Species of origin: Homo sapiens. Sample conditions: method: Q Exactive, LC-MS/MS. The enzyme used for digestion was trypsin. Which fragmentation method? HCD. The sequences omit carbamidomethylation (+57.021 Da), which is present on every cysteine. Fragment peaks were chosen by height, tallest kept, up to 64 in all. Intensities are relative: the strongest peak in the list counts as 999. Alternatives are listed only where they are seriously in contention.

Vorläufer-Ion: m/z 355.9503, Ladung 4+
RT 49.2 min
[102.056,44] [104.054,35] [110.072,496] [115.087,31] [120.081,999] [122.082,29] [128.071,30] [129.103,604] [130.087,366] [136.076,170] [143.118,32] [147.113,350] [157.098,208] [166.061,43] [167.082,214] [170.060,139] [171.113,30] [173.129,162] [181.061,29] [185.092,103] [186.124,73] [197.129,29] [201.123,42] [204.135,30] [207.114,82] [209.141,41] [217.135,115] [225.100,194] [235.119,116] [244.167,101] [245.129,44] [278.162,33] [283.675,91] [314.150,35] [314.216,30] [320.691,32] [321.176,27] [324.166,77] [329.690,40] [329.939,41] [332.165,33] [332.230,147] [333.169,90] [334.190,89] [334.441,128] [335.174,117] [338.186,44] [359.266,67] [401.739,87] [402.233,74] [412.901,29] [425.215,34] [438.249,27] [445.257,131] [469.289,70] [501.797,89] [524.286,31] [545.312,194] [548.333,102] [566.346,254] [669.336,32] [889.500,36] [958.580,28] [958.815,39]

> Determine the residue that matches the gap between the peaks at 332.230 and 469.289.
Observed 137.059, residue mass 137.059, matched to histidine (H).

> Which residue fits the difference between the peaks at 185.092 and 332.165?
The gap amounts to 147.073; the matching residue is phenylalanine (F) at residue mass 147.068.

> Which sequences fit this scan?
SPFSLSHVPHGKK - 99%

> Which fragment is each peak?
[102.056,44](?) [104.054,35](?) [110.072,496](imm. H) [115.087,31](?) [120.081,999](imm. F) [122.082,29](?) [128.071,30](?) [129.103,604](y1-H2O) [130.087,366](y1-NH3) [136.076,170](?) [143.118,32](?) [147.113,350](y1) [157.098,208](a2) [166.061,43](?) [167.082,214](b2-H2O) [170.060,139](?) [171.113,30](?) [173.129,162](SL-CO internal) [181.061,29](?) [185.092,103](b2) [186.124,73](GK internal) [197.129,29](VP internal) [201.123,42](SL internal) [204.135,30](?) [207.114,82](?) [209.141,41](?) [217.135,115](PF-CO internal) [225.100,194](SH internal) [235.119,116](PH internal) [244.167,101](?) [245.129,44](PF internal) [278.162,33](?) [283.675,91](y5^2) [314.150,35](b3-H2O) [314.216,30](?) [320.691,32](?) [321.176,27](?) [324.166,77](SHV internal) [329.690,40](?) [329.939,41](?) [332.165,33](b3) [332.230,147](y3) [333.169,90](?) [334.190,89](y12^4) [334.441,128](y12^4 M+1) [335.174,117](?) [338.186,44](?) [359.266,67](?) [401.739,87](y7^2) [402.233,74](?) [412.901,29](y11^3) [425.215,34](SLSH internal) [438.249,27](?) [445.257,131](y8^2) [469.289,70](y4) [501.797,89](y9^2) [524.286,31](?) [545.312,194](y10^2) [548.333,102](?) [566.346,254](y5) [669.336,32](PFSLSH internal) [889.500,36](y8) [958.580,28](?) [958.815,39](?)